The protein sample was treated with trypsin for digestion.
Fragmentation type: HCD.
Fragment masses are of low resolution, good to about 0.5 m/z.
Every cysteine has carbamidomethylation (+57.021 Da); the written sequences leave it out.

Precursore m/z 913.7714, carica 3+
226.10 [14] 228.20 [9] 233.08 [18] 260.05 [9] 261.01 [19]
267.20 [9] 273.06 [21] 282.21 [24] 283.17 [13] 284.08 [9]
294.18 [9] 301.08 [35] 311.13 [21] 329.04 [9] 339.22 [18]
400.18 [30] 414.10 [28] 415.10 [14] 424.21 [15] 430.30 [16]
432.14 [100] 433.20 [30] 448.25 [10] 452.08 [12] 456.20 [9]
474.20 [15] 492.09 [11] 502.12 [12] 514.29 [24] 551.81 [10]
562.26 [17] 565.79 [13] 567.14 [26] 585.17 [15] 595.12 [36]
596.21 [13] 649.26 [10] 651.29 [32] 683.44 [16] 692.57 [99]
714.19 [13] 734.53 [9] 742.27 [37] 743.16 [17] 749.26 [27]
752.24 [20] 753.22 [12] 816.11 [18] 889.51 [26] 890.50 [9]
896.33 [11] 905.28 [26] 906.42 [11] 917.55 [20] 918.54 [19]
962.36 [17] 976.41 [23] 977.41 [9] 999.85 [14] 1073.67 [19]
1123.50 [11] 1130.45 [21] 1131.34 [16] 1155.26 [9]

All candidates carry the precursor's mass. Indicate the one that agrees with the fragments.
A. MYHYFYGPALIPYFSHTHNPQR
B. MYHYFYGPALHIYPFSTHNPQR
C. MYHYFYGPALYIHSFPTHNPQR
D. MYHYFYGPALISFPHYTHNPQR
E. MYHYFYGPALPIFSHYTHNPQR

A

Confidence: 99%
Fragment annotation: {"y3": 400.18, "b3-H2O": 414.10, "b3": 432.14, "b3 iso1": 433.20, "y4": 514.29, "y9 2+": 562.26, "b9 2+": 565.79, "b4": 595.12, "b4 iso1": 596.21, "y5": 651.29, "y11 2+": 692.57, "b5": 742.27, "b5 iso1": 743.16, "y6": 752.24, "y6 iso1": 753.22, "y15 2+ or y7": 889.51, "b6": 905.28, "b6 iso1": 906.42, "b7": 962.36, "y8": 976.41, "y8 iso1": 977.41, "y9": 1123.50, "b9": 1130.45, "b9 iso1": 1131.34}